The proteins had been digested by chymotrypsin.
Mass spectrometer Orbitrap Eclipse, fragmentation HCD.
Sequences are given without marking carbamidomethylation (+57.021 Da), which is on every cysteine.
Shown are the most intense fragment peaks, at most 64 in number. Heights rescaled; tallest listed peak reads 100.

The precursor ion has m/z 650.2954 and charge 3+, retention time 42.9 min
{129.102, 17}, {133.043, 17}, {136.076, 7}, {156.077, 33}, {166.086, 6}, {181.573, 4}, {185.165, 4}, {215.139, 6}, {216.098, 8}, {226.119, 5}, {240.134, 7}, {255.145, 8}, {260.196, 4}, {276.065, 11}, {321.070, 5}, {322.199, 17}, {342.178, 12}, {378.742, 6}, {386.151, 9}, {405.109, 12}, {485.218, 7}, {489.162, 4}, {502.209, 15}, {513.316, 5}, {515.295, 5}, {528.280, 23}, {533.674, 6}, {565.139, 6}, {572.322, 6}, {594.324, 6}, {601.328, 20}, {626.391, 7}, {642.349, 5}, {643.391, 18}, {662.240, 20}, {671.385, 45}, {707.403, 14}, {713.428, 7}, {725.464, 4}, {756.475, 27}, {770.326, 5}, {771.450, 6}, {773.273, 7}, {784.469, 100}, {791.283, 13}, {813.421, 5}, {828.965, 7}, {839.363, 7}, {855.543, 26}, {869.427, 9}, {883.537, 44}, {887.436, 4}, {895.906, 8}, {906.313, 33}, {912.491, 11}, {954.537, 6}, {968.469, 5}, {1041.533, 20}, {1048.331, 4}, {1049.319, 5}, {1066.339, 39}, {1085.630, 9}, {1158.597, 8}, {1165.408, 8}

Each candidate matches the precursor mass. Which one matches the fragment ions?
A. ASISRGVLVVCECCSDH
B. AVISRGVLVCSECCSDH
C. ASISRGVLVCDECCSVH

C, peptide ASISRGVLVCDECCSVH.

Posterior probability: 0.99
Peaks accounted for:
| m/z | ion |
|---|---|
| 784.47 | b8 |
| 671.39 | b7 |
| 883.54 | b9 |
| 1066.34 | y8 |
| 156.08 | y1 |
| 906.31 | y7 |
| 756.48 | a8 |
| 855.54 | a9 |
| 662.24 | y5 |
| 643.39 | a7 |
| 133.04 | imm(C(cam)) |
| 502.21 | y4 |
| 791.28 | y6 |
| 342.18 | y3 |
| 405.11 | internal CDE |
| 276.07 | internal CD |
| 255.15 | y2 |
| 1158.60 | b11 |
| 1165.41 | y9 |
| 895.91 | y15²⁺ |
| 773.27 | y6-H2O |
| 839.36 | y14²⁺ |
| 572.32 | b6 |
| 565.14 | internal CDEC |
| 533.67 | y8²⁺ |
| 515.30 | b5 |
| 321.07 | internal CC |
| 1048.33 | y8-H2O |